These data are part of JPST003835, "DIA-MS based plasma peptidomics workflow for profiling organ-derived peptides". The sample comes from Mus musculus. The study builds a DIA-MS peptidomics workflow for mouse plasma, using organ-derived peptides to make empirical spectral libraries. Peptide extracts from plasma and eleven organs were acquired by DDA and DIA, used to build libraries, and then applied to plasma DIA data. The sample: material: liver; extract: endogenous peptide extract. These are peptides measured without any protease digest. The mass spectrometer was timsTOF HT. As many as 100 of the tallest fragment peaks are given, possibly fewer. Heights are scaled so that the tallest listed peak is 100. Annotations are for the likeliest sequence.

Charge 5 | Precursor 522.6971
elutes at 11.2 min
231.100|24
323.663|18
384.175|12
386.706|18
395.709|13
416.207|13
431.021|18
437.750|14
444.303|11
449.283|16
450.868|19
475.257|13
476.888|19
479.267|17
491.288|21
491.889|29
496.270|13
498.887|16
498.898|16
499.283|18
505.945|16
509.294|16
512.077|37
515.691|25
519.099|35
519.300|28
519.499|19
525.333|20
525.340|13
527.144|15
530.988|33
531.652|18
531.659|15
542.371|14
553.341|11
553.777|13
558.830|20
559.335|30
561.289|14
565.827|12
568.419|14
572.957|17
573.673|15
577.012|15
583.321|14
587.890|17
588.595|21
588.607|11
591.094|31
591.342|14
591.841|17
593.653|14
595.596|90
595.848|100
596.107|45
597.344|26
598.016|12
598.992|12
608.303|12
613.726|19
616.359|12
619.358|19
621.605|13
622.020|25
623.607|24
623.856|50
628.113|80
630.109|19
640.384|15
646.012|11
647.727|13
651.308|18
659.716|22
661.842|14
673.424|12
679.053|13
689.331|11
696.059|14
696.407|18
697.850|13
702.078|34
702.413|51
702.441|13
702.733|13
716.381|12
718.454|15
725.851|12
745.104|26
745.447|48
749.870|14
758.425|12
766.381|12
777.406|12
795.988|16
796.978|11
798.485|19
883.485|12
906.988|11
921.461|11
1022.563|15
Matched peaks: 491.288 = y4, 718.454 = y6 +KV, 673.424 = y12^2+, 449.283 = y12^3+, 745.447 = y14^2+ +SG, 795.988 = y15^2+ +T, 530.988 = y15^3+, 573.673 = y16^3+ +K, 640.384 = y18^3+ +AE, 702.078 = y20^3+ +AN, 231.100 = b2 +TE, 519.099 = p-18^5+, 519.300 = p-17^5+, 519.499 = p-17^5+ isotope, 702.413 = y20^3+ isotope
Possible peptides:
  TEFKANAEKTSGSSIKIVKVSKKE, 0.90
Formula: C114H197N31O38
Theoretical neutral mass: 2608.4436 Da
Error: +2.1 ppm
Backbone bonds with an ion: 9 of 23
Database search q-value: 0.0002
Protein: ATP synthase F(1) complex subunit epsilon, mitochondrial (Atp5f1e, P56382)
Location: 29-52
Protein's organism: Mus musculus